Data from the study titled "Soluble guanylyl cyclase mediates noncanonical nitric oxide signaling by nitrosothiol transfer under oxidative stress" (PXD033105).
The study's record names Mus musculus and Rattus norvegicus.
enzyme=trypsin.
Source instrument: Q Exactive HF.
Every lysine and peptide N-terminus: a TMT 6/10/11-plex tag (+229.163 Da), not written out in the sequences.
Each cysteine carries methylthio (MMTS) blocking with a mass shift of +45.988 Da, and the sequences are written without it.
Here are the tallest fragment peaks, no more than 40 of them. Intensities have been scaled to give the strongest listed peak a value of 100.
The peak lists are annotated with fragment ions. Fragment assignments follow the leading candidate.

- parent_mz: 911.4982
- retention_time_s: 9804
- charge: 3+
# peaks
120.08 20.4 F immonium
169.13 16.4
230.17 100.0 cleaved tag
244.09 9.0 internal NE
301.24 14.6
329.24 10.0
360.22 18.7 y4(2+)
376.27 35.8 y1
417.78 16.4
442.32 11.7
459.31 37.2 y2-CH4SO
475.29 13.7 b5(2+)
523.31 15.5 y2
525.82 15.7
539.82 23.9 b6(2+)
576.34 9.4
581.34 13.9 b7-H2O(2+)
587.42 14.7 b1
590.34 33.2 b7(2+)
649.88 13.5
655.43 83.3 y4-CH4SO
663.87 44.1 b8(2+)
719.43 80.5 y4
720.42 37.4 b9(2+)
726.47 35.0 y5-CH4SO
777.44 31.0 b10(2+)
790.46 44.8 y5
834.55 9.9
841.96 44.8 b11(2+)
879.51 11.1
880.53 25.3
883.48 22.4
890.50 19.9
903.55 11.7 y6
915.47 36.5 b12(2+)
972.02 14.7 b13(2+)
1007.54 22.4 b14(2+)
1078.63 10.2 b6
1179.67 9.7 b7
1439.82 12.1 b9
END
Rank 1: KAGFSETFLNEM[+15.9949]IAPVM[+15.9949]K
Confidence in the match: 99%
Theoretical neutral mass: 2731.4897 Da; Share of listed intensity explained: 81%; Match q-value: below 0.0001; Precursor neutral mass: 2731.473 Da